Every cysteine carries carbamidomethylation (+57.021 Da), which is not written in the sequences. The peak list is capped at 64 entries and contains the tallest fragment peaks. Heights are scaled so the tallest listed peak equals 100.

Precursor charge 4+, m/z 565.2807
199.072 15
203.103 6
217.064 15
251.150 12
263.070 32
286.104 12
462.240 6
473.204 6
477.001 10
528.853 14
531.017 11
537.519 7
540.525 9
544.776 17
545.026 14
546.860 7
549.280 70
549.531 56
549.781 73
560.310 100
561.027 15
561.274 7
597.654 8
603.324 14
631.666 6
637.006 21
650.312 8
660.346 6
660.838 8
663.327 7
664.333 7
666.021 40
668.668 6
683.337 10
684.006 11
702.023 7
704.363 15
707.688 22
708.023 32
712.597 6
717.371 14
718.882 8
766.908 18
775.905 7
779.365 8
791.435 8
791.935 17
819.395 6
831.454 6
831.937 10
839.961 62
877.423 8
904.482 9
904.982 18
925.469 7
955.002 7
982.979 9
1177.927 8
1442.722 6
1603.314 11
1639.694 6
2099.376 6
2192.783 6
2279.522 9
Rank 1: M[+15.9949]DSTEPPYSQK[+42.0470]RYEEIVK
P(correct): 0.30
Next best: anything else (0.70)
Measured neutral mass: 2257.094 Da
Ions assigned: 199.072 (b2-CH4SO); 263.070 (b2); 286.104 (b3-CH4SO); 549.280 (parent-CH4SO++++); 549.531 (parent-CH4SO++++ iso1); 549.781 (parent-CH4SO++++ iso2); 560.310 (y13+++); 561.027 (parent-NH3++++); 561.274 (parent-NH3++++ iso1); 603.324 (y14+++); 637.006 (y15+++); 666.021 (y16+++); 704.363 (y17+++); 791.435 (y12++); 831.454 (y13-NH3++); 839.961 (y13++); 904.482 (y14++); 904.982 (y14++ iso1); 955.002 (y15++)

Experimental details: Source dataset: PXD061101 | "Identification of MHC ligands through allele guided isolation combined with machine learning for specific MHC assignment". Derived from Homo sapiens. Experimental condition: strain: LP-1; material: cell line MHC class I immunopeptides; extract: 5% acetonitrile C18 elution. The digest was prepared with trypsin. Instrument: Q Exactive, HCD.